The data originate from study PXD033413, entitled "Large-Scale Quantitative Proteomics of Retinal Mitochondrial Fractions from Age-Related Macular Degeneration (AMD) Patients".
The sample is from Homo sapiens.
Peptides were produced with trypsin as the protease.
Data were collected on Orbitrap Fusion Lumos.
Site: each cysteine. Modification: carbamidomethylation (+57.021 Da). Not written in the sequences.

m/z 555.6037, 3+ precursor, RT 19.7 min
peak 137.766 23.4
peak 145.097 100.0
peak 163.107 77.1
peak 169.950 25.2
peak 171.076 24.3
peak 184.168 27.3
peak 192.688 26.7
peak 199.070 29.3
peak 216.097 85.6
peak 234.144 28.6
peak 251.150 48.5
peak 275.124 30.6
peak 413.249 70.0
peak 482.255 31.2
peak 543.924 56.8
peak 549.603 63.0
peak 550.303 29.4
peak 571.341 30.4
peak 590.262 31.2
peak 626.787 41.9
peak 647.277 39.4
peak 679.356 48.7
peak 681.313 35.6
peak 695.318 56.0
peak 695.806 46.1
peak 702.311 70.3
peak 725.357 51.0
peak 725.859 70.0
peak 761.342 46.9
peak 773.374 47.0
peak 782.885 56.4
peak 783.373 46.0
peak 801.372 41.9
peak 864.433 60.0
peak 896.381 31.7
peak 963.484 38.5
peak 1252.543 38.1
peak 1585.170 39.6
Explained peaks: nothing assigned
Top candidate: unknown
Observed mass: 1663.789 Da